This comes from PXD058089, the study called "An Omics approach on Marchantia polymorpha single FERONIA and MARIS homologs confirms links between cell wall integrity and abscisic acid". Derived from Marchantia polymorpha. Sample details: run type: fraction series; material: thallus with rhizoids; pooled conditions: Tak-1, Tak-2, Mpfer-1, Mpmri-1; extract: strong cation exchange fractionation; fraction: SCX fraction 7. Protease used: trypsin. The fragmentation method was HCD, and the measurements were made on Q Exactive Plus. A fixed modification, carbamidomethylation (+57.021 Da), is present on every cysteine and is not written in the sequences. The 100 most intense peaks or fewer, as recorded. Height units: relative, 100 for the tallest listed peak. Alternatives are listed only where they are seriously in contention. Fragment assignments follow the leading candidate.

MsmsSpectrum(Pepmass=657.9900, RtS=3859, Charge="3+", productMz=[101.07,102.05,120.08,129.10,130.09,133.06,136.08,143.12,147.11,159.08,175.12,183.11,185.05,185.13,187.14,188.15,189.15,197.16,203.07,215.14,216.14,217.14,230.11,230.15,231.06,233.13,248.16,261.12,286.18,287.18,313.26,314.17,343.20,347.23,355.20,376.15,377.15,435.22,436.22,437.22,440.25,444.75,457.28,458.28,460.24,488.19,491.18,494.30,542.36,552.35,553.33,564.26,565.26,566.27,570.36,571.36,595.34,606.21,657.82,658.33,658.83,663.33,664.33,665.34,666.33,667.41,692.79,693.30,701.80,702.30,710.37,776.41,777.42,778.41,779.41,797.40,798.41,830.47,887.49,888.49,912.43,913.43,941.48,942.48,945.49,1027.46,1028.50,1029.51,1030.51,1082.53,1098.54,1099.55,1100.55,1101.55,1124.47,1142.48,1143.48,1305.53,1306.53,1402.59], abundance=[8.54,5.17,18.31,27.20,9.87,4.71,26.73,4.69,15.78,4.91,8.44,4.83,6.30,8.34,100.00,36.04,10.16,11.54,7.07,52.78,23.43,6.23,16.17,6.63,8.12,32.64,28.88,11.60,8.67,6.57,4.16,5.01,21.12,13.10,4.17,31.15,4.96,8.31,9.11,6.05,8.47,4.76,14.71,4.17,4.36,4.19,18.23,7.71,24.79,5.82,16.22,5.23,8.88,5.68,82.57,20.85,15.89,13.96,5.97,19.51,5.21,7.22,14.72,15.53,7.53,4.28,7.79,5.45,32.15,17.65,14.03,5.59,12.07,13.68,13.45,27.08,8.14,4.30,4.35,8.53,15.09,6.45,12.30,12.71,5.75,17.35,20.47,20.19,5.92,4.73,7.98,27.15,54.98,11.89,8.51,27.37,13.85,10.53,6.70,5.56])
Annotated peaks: y(1) +K 147.11; y(2) +T 248.16; y(3) +V 347.23; y(4) +F 494.30; y(5) +T 595.34; y(6) +D 710.37; y(7) +S 797.40; y(8) +D 912.43; y(9) +D 1027.46; y(10) +D 1142.48; y(11) +Y 1305.53; y(12) +P 1402.59; y(12)(2+) 701.80; b(4) 457.28; b(5) +I 570.36; b(6) +P 667.41; b(7) +Y 830.47; b(8) +D 945.49; y(1)-H2O 129.10; y(1)-NH3 130.09; y(2)-H2O 230.15; y(10)-H2O 1124.47; y(12)-H2O(2+) 692.79; b(4)-NH3 440.25; b(5)-H2O 552.35; b(5)-NH3 553.33; a(5) 542.36; TQI internal 343.20; PYD internal 376.15; PYDD internal 491.18; PYDDD internal 606.21; immonium Q 101.07; immonium F 120.08; immonium Y 136.08; PYD internal M+1 377.15; b(4) M+1 458.28; b(5) M+1 571.36; y(12)-H2O(2+) M+1 693.30; y(12)(2+) M+1 702.30; y(7) M+1 798.41; y(8) M+1 913.43; y(10) M+1 1143.48; y(11) M+1 1306.53
Likeliest peptide: KVTQIPYDDDSDTFVTK
Reliability: secure
Other contenders: none in contention
Modifications: none
Error: +0.4 ppm
Backbone bonds with an ion: 13 of 16
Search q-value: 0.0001
Stretches of unproven order: K1-Q4